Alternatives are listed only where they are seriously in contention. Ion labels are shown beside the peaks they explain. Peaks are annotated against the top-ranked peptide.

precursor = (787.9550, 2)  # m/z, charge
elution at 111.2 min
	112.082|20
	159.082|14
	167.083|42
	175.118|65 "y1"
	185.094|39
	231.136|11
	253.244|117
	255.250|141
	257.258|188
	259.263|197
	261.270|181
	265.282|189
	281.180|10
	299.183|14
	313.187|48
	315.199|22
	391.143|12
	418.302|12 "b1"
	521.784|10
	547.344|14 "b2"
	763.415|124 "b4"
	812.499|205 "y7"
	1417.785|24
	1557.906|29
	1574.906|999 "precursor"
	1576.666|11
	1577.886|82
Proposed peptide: (tmtpro)-LETDPSIIINR - 90%
Formula: C63[13C]7H120N16[15N]2O22
Theoretical neutral mass: 1573.9000 Da
Share of listed intensity explained: 50%
Bond coverage: 4 of 10
Observed mass: 1573.895 Da

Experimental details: The specimen is from Cricetulus griseus. Sample details: run type: fraction series; strain: CHO-K1 GS; material: cells; extract: tryptic peptides, high pH reversed-phase fraction; fraction: fraction 2. Proteins were digested with trypsin. Mass spectrometer used: timsTOF Pro.